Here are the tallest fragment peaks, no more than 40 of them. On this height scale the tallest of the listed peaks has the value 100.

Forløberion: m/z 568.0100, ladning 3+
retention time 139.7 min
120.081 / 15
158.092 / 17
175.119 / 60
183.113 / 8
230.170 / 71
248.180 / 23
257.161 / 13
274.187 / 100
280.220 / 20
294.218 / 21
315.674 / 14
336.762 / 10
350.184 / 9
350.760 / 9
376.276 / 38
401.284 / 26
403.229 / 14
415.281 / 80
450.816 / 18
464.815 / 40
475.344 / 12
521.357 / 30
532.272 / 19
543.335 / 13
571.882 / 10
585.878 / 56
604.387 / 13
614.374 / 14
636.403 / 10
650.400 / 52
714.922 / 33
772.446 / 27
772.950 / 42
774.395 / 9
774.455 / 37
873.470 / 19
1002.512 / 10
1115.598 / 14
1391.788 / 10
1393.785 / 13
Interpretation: (tmt)-K(tmt)LEVLEEEVR
Reliability: very strong, 99%
Also possible: none close
Monoisotopic mass: 1701.0078 Da
Precursor error: +0.2 ppm
Bonds covered: 9 of 9
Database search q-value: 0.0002
Protein match: Coiled-coil domain-containing protein 88B (CCDC88B, A6NC98)
Location: 1049-1058
Observed mass: 1701.008 Da
Residues the ladder does not order: none
Fragment ions:
120.081 / 15 [unassigned]
158.092 / 17 [y1-NH3]
175.119 / 60 [y1]
183.113 / 8 [unassigned]
230.170 / 71 [cleaved tag]
248.180 / 23 [unassigned]
257.161 / 13 [y2-NH3]
274.187 / 100 [y2]
280.220 / 20 [unassigned]
294.218 / 21 [b1(2+)]
315.674 / 14 [unassigned]
336.762 / 10 [unassigned]
350.184 / 9 [unassigned]
350.760 / 9 [b2(2+)]
376.276 / 38 [unassigned]
401.284 / 26 [unassigned]
403.229 / 14 [y3]
415.281 / 80 [b3(2+)]
450.816 / 18 [unassigned]
464.815 / 40 [b4(2+)]
475.344 / 12 [unassigned]
521.357 / 30 [b5(2+)]
532.272 / 19 [y4]
543.335 / 13 [unassigned]
571.882 / 10 [unassigned]
585.878 / 56 [b6(2+)]
604.387 / 13 [unassigned]
614.374 / 14 [unassigned]
636.403 / 10 [unassigned]
650.400 / 52 [b7(2+)]
714.922 / 33 [b8(2+)]
772.446 / 27 [unassigned]
772.950 / 42 [unassigned]
774.395 / 9 [y6]
774.455 / 37 [unassigned]
873.470 / 19 [y7]
1002.512 / 10 [y8]
1115.598 / 14 [y9]
1391.788 / 10 [unassigned]
1393.785 / 13 [unassigned]

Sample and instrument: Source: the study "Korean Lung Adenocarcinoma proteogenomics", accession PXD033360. organism=Homo sapiens. Sample conditions: material: lung tissue; clinical group: never-smoker lung adenocarcinoma without EGFR or ALK alteration; extract: tryptic peptides, high-pH reversed-phase fraction, global proteome; fraction: 13. Proteins were digested with trypsin. Recorded with HCD fragmentation (instrument: Q Exactive).